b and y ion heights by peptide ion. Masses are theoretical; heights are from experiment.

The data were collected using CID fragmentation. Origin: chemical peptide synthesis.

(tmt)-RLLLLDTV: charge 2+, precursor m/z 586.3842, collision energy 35
m/z:363.265 ab:0.020 assignment:b4++
m/z:386.271 ab:0.010 assignment:b1
m/z:419.807 ab:0.040 assignment:b5++
m/z:477.321 ab:1.000 assignment:b6++
m/z:527.845 ab:0.160 assignment:b7++
m/z:612.439 ab:0.010 assignment:b3
m/z:725.523 ab:0.020 assignment:b4
m/z:838.608 ab:0.020 assignment:b5
m/z:953.635 ab:0.030 assignment:b6

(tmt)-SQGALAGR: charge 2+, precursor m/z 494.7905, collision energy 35
m/z:175.119 ab:0.460 assignment:y1
m/z:232.140 ab:0.050 assignment:y2
m/z:272.664 ab:0.040 assignment:y6++
m/z:303.178 ab:0.120 assignment:y3
m/z:317.202 ab:0.360 assignment:b1
m/z:336.693 ab:0.430 assignment:y7++
m/z:416.262 ab:0.180 assignment:y4
m/z:445.261 ab:0.360 assignment:b2
m/z:487.299 ab:0.120 assignment:y5
m/z:502.282 ab:0.150 assignment:b3
m/z:544.320 ab:0.430 assignment:y6
m/z:573.319 ab:0.830 assignment:b4
m/z:672.379 ab:0.400 assignment:y7
m/z:686.403 ab:1.000 assignment:b5
m/z:757.441 ab:0.830 assignment:b6
m/z:814.462 ab:0.820 assignment:b7

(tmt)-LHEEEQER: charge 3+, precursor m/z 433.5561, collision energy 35
m/z:175.119 ab:0.410 assignment:y1
m/z:216.614 ab:0.010 assignment:y3++
m/z:240.660 ab:0.530 assignment:b2++
m/z:281.135 ab:0.020 assignment:y4++
m/z:304.162 ab:0.330 assignment:y2
m/z:305.182 ab:0.600 assignment:b3++
m/z:343.254 ab:0.260 assignment:b1
m/z:345.656 ab:0.020 assignment:y5++
m/z:369.703 ab:0.800 assignment:b4++
m/z:410.178 ab:0.100 assignment:y6++
m/z:478.707 ab:0.030 assignment:y7++
m/z:480.313 ab:1.000 assignment:b2
m/z:498.253 ab:0.250 assignment:b6++
m/z:561.263 ab:0.450 assignment:y4
m/z:562.775 ab:0.550 assignment:b7++
m/z:609.356 ab:0.100 assignment:b3
m/z:690.305 ab:0.430 assignment:y5
m/z:738.398 ab:0.040 assignment:b4
m/z:819.348 ab:0.150 assignment:y6
m/z:867.441 ab:0.030 assignment:b5

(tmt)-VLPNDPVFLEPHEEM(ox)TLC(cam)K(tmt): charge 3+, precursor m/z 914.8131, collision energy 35
m/z:329.239 ab:0.067 assignment:b1
m/z:376.276 ab:0.111 assignment:y1
m/z:442.323 ab:0.200 assignment:b2
m/z:536.306 ab:0.200 assignment:y2
m/z:646.812 ab:0.089 assignment:y8++
m/z:649.390 ab:0.089 assignment:y3
m/z:653.418 ab:0.044 assignment:b4
m/z:695.339 ab:0.444 assignment:y9++
m/z:750.438 ab:0.156 assignment:y4
m/z:759.860 ab:0.044 assignment:y10++
m/z:768.445 ab:1.000 assignment:b5
m/z:794.440 ab:0.089 assignment:b12++
m/z:816.402 ab:0.044 assignment:y11++
m/z:858.962 ab:0.156 assignment:b13++
m/z:889.936 ab:0.089 assignment:y12++
m/z:897.474 ab:0.089 assignment:y5
m/z:923.483 ab:0.044 assignment:b14++
m/z:964.567 ab:0.289 assignment:b7
m/z:987.997 ab:0.911 assignment:y14++
m/z:997.001 ab:0.044 assignment:b15++
m/z:1026.516 ab:0.156 assignment:y6
m/z:1104.066 ab:0.067 assignment:b17++
m/z:1111.635 ab:0.133 assignment:b8
m/z:1151.058 ab:0.200 assignment:y17++
m/z:1155.559 ab:0.156 assignment:y7
m/z:1184.082 ab:0.022 assignment:b18++
m/z:1207.600 ab:0.067 assignment:y18++
m/z:1224.719 ab:0.111 assignment:b9
m/z:1292.618 ab:0.133 assignment:y8
m/z:1353.762 ab:0.711 assignment:b10
m/z:1389.670 ab:0.355 assignment:y9
m/z:1518.713 ab:0.044 assignment:y10

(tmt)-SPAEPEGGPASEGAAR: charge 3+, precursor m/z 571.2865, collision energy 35
m/z:175.119 ab:0.020 assignment:y1
m/z:187.611 ab:0.010 assignment:y4++
m/z:246.156 ab:0.040 assignment:y2
m/z:317.202 ab:0.050 assignment:b1
m/z:374.215 ab:0.170 assignment:y4
m/z:379.693 ab:0.590 assignment:y8++
m/z:408.204 ab:0.270 assignment:y9++
m/z:436.715 ab:0.150 assignment:y10++
m/z:485.292 ab:0.100 assignment:b3
m/z:503.257 ab:0.140 assignment:y5
m/z:549.762 ab:1.000 assignment:y12++
m/z:590.289 ab:0.190 assignment:y6
m/z:614.335 ab:0.960 assignment:b4
m/z:661.326 ab:0.120 assignment:y7
m/z:698.329 ab:0.050 assignment:y15++
m/z:758.379 ab:0.360 assignment:y8
m/z:815.401 ab:0.120 assignment:y9
m/z:840.430 ab:0.150 assignment:b6
m/z:872.422 ab:0.140 assignment:y10
m/z:897.452 ab:0.120 assignment:b7
m/z:954.473 ab:0.230 assignment:b8
m/z:1001.465 ab:0.010 assignment:y11
m/z:1098.517 ab:0.020 assignment:y12

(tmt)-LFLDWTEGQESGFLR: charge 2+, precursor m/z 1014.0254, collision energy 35
m/z:343.254 ab:0.130 assignment:b1
m/z:435.271 ab:0.060 assignment:y3
m/z:447.227 ab:0.020 assignment:y8++
m/z:490.323 ab:0.270 assignment:b2
m/z:492.293 ab:0.050 assignment:y4
m/z:511.749 ab:0.020 assignment:y9++
m/z:562.273 ab:0.010 assignment:y10++
m/z:579.325 ab:0.220 assignment:y5
m/z:603.407 ab:0.140 assignment:b3
m/z:708.367 ab:0.060 assignment:y6
m/z:718.434 ab:1.000 assignment:b4
m/z:769.368 ab:0.170 assignment:y13++
m/z:836.426 ab:0.050 assignment:y7
m/z:842.902 ab:0.120 assignment:y14++
m/z:893.448 ab:0.240 assignment:y8
m/z:904.513 ab:0.140 assignment:b5
m/z:1022.490 ab:0.040 assignment:y9
m/z:1123.538 ab:0.220 assignment:y10
m/z:1134.603 ab:0.140 assignment:b7
m/z:1191.625 ab:0.040 assignment:b8
m/z:1309.617 ab:0.670 assignment:y11
m/z:1319.683 ab:0.080 assignment:b9
m/z:1424.644 ab:0.140 assignment:y12
m/z:1448.726 ab:0.150 assignment:b10
m/z:1535.758 ab:0.050 assignment:b11
m/z:1537.728 ab:0.120 assignment:y13
m/z:1592.779 ab:0.050 assignment:b12
m/z:1684.797 ab:0.180 assignment:y14
m/z:1739.848 ab:0.030 assignment:b13
m/z:1852.932 ab:0.070 assignment:b14

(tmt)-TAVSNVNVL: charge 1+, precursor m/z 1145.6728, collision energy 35
m/z:331.218 ab:0.010 assignment:b1
m/z:402.255 ab:0.060 assignment:b2
m/z:501.323 ab:0.160 assignment:b3
m/z:588.355 ab:0.080 assignment:b4
m/z:702.398 ab:0.270 assignment:b5
m/z:801.467 ab:0.410 assignment:b6
m/z:915.510 ab:0.490 assignment:b7
m/z:1014.578 ab:1.000 assignment:b8

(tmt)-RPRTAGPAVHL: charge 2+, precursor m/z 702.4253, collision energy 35
m/z:269.161 ab:0.220 assignment:y2
m/z:368.229 ab:0.040 assignment:y3
m/z:386.271 ab:0.250 assignment:b1
m/z:434.769 ab:0.010 assignment:b6++
m/z:483.324 ab:0.030 assignment:b2
m/z:509.793 ab:0.150 assignment:y10++
m/z:518.814 ab:0.150 assignment:b8++
m/z:536.319 ab:0.100 assignment:y5
m/z:568.349 ab:0.230 assignment:b9++
m/z:593.341 ab:0.100 assignment:y6
m/z:636.878 ab:1.000 assignment:b10++
m/z:639.425 ab:0.090 assignment:b3
m/z:664.378 ab:0.090 assignment:y7
m/z:765.425 ab:0.100 assignment:y8
m/z:811.510 ab:0.040 assignment:b5
m/z:868.531 ab:0.040 assignment:b6
m/z:921.526 ab:0.010 assignment:y9
m/z:965.584 ab:0.010 assignment:b7
m/z:1018.579 ab:0.700 assignment:y10
m/z:1036.621 ab:0.030 assignment:b8
m/z:1135.690 ab:0.100 assignment:b9

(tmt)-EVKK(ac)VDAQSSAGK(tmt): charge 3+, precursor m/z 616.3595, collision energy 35
m/z:188.642 ab:0.010 assignment:y1++
m/z:252.671 ab:0.010 assignment:y3++
m/z:339.703 ab:0.030 assignment:y5++
m/z:359.213 ab:0.040 assignment:b1
m/z:376.276 ab:0.280 assignment:y1
m/z:378.744 ab:0.070 assignment:b4++
m/z:403.732 ab:0.060 assignment:y6++
m/z:428.279 ab:0.280 assignment:b5++
m/z:433.297 ab:1.000 assignment:y2
m/z:439.251 ab:0.040 assignment:y7++
m/z:458.281 ab:0.060 assignment:b2
m/z:485.792 ab:0.080 assignment:b6++
m/z:496.764 ab:0.050 assignment:y8++
m/z:504.334 ab:0.490 assignment:y3
m/z:521.311 ab:0.500 assignment:b7++
m/z:546.298 ab:0.160 assignment:y9++
m/z:585.340 ab:0.820 assignment:b8++
m/z:586.376 ab:0.220 assignment:b3
m/z:591.366 ab:0.550 assignment:y4
m/z:628.856 ab:0.250 assignment:b9++
m/z:631.351 ab:0.030 assignment:y10++
m/z:672.372 ab:0.240 assignment:b10++
m/z:678.398 ab:0.420 assignment:y5
m/z:695.399 ab:0.040 assignment:y11++
m/z:707.891 ab:0.510 assignment:b11++
m/z:736.401 ab:0.100 assignment:b12++
m/z:744.933 ab:0.030 assignment:y12++
m/z:756.482 ab:0.060 assignment:b4
m/z:806.457 ab:0.080 assignment:y6
m/z:855.550 ab:0.080 assignment:b5
m/z:877.494 ab:0.040 assignment:y7
m/z:970.577 ab:0.040 assignment:b6
m/z:992.521 ab:0.120 assignment:y8
m/z:1041.614 ab:0.060 assignment:b7
m/z:1091.589 ab:0.020 assignment:y9

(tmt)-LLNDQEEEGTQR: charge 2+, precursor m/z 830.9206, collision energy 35
m/z:303.178 ab:0.010 assignment:y2
m/z:343.254 ab:0.200 assignment:b1
m/z:404.225 ab:0.010 assignment:y3
m/z:456.338 ab:0.140 assignment:b2
m/z:461.247 ab:0.280 assignment:y4
m/z:570.381 ab:0.120 assignment:b3
m/z:590.289 ab:0.250 assignment:y5
m/z:685.408 ab:1.000 assignment:b4
m/z:719.332 ab:0.200 assignment:y6
m/z:813.467 ab:0.180 assignment:b5
m/z:848.374 ab:0.040 assignment:y7
m/z:942.509 ab:0.220 assignment:b6
m/z:976.433 ab:0.590 assignment:y8
m/z:1071.552 ab:0.280 assignment:b7
m/z:1091.460 ab:0.110 assignment:y9
m/z:1200.595 ab:0.320 assignment:b8
m/z:1205.503 ab:0.180 assignment:y10
m/z:1257.616 ab:0.040 assignment:b9
m/z:1318.587 ab:0.240 assignment:y11
m/z:1358.664 ab:0.050 assignment:b10
m/z:1486.722 ab:0.070 assignment:b11

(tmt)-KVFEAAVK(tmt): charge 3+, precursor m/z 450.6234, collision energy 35
m/z:229.170 ab:0.010 assignment:b2++
m/z:238.176 ab:0.020 assignment:y2++
m/z:273.694 ab:0.020 assignment:y3++
m/z:302.705 ab:0.080 assignment:b3++
m/z:309.213 ab:0.020 assignment:y4++
m/z:358.265 ab:0.070 assignment:b1
m/z:367.226 ab:0.080 assignment:b4++
m/z:373.734 ab:0.030 assignment:y5++
m/z:376.276 ab:1.000 assignment:y1
m/z:402.744 ab:0.310 assignment:b5++
m/z:438.263 ab:0.340 assignment:b6++
m/z:457.334 ab:0.040 assignment:b2
m/z:475.344 ab:0.550 assignment:y2
m/z:487.797 ab:0.260 assignment:b7++
m/z:496.803 ab:0.030 assignment:y7++
m/z:546.381 ab:0.340 assignment:y3
m/z:604.402 ab:0.250 assignment:b3
m/z:617.418 ab:0.140 assignment:y4
m/z:733.445 ab:0.060 assignment:b4
m/z:746.461 ab:0.020 assignment:y5
m/z:804.482 ab:0.030 assignment:b5
m/z:875.519 ab:0.020 assignment:b6

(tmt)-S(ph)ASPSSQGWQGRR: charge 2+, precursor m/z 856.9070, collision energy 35
m/z:331.220 ab:0.040 assignment:y2
m/z:388.242 ab:0.100 assignment:y3
m/z:397.169 ab:0.080 assignment:b1
m/z:468.206 ab:0.040 assignment:b2
m/z:487.749 ab:0.020 assignment:y8++
m/z:516.300 ab:0.070 assignment:y4
m/z:555.238 ab:0.070 assignment:b3
m/z:579.792 ab:0.070 assignment:y10++
m/z:623.308 ab:0.130 assignment:y11++
m/z:652.290 ab:0.070 assignment:b4
m/z:658.826 ab:0.580 assignment:y12++
m/z:702.379 ab:0.060 assignment:y5
m/z:739.323 ab:0.090 assignment:b5
m/z:759.401 ab:1.000 assignment:y6
m/z:769.851 ab:0.170 assignment:b12++
m/z:826.355 ab:0.560 assignment:b6
m/z:887.459 ab:0.090 assignment:y7
m/z:954.413 ab:0.050 assignment:b7
m/z:974.492 ab:0.130 assignment:y8
m/z:1011.435 ab:0.040 assignment:b8
m/z:1061.524 ab:0.050 assignment:y9
m/z:1158.576 ab:0.550 assignment:y10
m/z:1197.514 ab:0.070 assignment:b9
m/z:1245.608 ab:0.120 assignment:y11
m/z:1316.645 ab:0.130 assignment:y12
m/z:1325.573 ab:0.090 assignment:b10
m/z:1382.594 ab:0.030 assignment:b11
m/z:1538.695 ab:0.120 assignment:b12

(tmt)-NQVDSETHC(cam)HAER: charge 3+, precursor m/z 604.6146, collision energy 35
m/z:175.119 ab:0.036 assignment:y1
m/z:304.162 ab:0.055 assignment:y2
m/z:336.648 ab:0.036 assignment:y5++
m/z:344.213 ab:0.055 assignment:b1
m/z:375.199 ab:0.109 assignment:y3
m/z:405.177 ab:0.255 assignment:y6++
m/z:455.701 ab:0.491 assignment:y7++
m/z:472.272 ab:0.382 assignment:b2
m/z:512.258 ab:0.291 assignment:y4
m/z:563.738 ab:1.000 assignment:y9++
m/z:570.778 ab:0.091 assignment:b8++
m/z:571.340 ab:0.109 assignment:b3
m/z:621.252 ab:0.018 assignment:y10++
m/z:650.793 ab:0.146 assignment:b9++
m/z:670.786 ab:0.018 assignment:y11++
m/z:672.288 ab:0.563 assignment:y5
m/z:686.367 ab:0.673 assignment:b4
m/z:719.323 ab:0.091 assignment:b10++
m/z:754.841 ab:0.109 assignment:b11++
m/z:773.399 ab:0.055 assignment:b5
m/z:809.347 ab:0.218 assignment:y6
m/z:819.362 ab:0.364 assignment:b12++
m/z:902.442 ab:0.255 assignment:b6
m/z:910.395 ab:0.055 assignment:y7
m/z:1003.489 ab:0.164 assignment:b7